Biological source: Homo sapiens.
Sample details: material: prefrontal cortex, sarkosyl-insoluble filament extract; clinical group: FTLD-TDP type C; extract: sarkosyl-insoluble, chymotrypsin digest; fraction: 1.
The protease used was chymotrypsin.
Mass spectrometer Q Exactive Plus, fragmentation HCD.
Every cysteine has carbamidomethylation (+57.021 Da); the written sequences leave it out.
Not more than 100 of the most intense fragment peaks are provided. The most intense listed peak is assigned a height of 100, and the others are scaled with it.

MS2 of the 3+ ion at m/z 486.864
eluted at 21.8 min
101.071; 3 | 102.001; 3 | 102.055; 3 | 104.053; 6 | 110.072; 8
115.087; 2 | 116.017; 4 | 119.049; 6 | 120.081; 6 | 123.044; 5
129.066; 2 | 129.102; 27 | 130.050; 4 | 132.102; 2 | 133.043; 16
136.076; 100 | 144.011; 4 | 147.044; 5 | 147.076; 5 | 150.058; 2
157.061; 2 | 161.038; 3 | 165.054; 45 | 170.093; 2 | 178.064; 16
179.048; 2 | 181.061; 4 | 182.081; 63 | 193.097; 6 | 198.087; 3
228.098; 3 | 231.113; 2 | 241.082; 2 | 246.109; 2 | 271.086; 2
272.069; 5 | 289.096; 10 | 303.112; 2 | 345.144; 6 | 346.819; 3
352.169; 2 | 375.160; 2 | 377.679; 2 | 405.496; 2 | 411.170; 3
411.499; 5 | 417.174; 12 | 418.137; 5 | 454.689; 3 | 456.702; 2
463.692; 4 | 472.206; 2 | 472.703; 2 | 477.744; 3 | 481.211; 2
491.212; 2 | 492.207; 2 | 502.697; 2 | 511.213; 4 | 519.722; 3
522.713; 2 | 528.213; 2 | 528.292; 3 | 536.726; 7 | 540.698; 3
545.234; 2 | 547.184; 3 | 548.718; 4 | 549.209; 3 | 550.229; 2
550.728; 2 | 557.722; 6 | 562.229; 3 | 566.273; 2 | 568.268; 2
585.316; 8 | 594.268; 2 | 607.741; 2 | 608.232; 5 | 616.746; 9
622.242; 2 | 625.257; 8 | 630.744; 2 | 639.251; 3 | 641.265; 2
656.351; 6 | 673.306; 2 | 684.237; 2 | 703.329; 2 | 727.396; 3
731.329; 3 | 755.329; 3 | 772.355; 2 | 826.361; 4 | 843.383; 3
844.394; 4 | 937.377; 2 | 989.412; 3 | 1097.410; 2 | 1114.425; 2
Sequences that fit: {"CQEEHKNMGYY": "99%"}
Mods: only the fixed ones | Formula: C61H87N17O21S2 | Calculated mass: 1457.5704 Da | Bond coverage: 7 of 10 | Source protein: 2-oxoglutarate dehydrogenase-like, mitochondrial (OGDHL, Q9ULD0) | Location: 942-952 | Order not fixed by the main ion series: C1-Q2, K6-N7, M8-G9
Peak annotations:
| m/z | ion |
|---|---|
| 182.08 | y1 |
| 345.14 | y2 |
| 456.70 | y7 2+ |
| 289.10 | b2 |
| 418.14 | b3 |
| 547.18 | b4 |
| 684.24 | b5 |
| 463.69 | b7 2+ |
| 1114.43 | b9 |
| 557.72 | b9 2+ |
| 639.25 | b10 2+ |
| 641.27 | y10-NH3 2+ |
| 271.09 | b2-H2O |
| 272.07 | b2-NH3 |
| 454.69 | b7-H2O 2+ |
| 1097.41 | b9-NH3 |
| 548.72 | b9-H2O 2+ |
| 549.21 | b9-NH3 2+ |
| 630.74 | b10-NH3 2+ |
| 133.04 | a1 |
| 303.11 | int NMG |
| 101.07 | Imm-Q |
| 102.06 | Imm-E |
| 104.05 | Imm-M |
| 110.07 | Imm-H |
| 136.08 | Imm-Y |